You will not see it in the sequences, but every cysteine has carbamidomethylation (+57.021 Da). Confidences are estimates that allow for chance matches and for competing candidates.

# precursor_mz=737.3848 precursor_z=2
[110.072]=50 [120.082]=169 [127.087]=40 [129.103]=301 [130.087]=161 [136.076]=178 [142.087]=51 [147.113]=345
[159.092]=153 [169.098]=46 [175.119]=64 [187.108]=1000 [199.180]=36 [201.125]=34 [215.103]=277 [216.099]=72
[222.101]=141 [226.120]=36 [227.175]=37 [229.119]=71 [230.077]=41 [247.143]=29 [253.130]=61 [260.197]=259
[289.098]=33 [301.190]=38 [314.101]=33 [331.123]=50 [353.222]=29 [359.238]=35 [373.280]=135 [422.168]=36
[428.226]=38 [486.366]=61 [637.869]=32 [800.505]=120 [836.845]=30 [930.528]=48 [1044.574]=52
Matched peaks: {"147.113": "y1", "260.197": "y2", "373.280": "y3", "486.366": "y4", "800.505": "y6", "1044.574": "y8", "215.103": "b2", "129.103": "y1-H2O", "130.087": "y1-NH3", "187.108": "a2", "199.180": "internal LI-CO", "201.125": "internal VT", "216.099": "internal TN", "227.175": "internal LI", "230.077": "internal ND", "331.123": "internal TND", "428.226": "internal WQL", "159.092": "immonium W"}
Top hit: DVTNDEWQLIIK, 99%
Molecular formula: C66H104N16O22 | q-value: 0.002 | Protein match: Eukaryotic translation initiation factor 5B (SMACR_01718, A0A8S9A5E6) | Observed mass: 1472.755 Da

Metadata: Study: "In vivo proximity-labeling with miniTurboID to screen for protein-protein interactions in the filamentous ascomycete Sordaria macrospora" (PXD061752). organism=Sordaria macrospora. Proximity labeling (BioID) with a smaller miniTurboID biotin ligase was tested in the filamentous fungus Sordaria macrospora, using the STRIPAK interactor SCI1 as bait. Strains expressing SCI1-TurboID, SCI1-miniTurboID (complementing a sci1 deletion) or free TurboID (control) were grown in three biological replicates, and biotinylated proteins were enriched and identified by label-free LC-MS. Sample details: material: mycelium, biotin affinity-enriched proteins; medium: Biomalt maize medium. Cleaved with trypsin. Run on Q Exactive HF. Processing: isotope clusters collapsed and converted to charge 1; other peaks left as measured.